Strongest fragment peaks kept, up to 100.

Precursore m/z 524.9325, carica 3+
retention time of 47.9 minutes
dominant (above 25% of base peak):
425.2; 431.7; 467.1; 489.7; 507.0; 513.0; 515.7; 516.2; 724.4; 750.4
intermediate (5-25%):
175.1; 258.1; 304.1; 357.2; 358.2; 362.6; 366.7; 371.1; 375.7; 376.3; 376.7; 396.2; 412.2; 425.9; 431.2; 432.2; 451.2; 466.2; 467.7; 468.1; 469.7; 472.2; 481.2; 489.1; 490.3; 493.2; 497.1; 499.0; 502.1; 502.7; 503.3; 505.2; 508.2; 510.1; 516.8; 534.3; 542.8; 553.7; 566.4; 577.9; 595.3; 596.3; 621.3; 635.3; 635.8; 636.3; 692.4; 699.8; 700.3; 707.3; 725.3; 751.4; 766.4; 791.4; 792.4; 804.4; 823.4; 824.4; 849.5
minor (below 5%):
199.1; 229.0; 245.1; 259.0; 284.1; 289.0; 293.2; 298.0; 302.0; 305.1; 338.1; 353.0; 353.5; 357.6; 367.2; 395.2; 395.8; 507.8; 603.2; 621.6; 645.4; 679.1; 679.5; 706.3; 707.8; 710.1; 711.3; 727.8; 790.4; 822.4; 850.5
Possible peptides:
1. [TMTpro]-AASSEVEQYER | high, 99%
Precursor error: +0.3 ppm
Intensity explained: 41%
Order not shown by the fragments: A2-S3
Matched peaks: 175.1 is y1 +R, 304.1 is y2 +E, 467.1 is y3 +Y, 595.3 is y4 +Q, 724.4 is y5 +E, 823.4 is y6 +V, 412.2 is y6(2+), 376.3 is b1 +[TMTpro]-A, 534.3 is b3 +AS, 621.3 is b4 +S, 750.4 is b5 +E, 375.7 is b5(2+), 849.5 is b6 +V, 425.2 is b6(2+), 489.7 is b7(2+) +E, 635.3 is b9(2+) +QY, 699.8 is b10(2+) +E, 467.7 is y7-H2O(2+), 366.7 is b5-H2O(2+), 596.3 is y4 13C, 725.3 is y5 13C, 751.4 is b5 13C, 824.4 is y6 13C, 850.5 is b6 13C

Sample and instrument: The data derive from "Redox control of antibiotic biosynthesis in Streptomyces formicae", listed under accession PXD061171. This sample is of Streptomyces formicae origin. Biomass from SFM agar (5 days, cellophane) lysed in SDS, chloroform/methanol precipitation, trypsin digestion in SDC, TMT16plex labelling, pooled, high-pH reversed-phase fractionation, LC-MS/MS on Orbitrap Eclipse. Sample details: material: whole-cell biomass; medium: SFM agar; time: 5 days growth. Digestion enzyme: trypsin. How were the spectra acquired? On Orbitrap Eclipse, using CID. Fragment masses are of low resolution, good to about 0.5 m/z.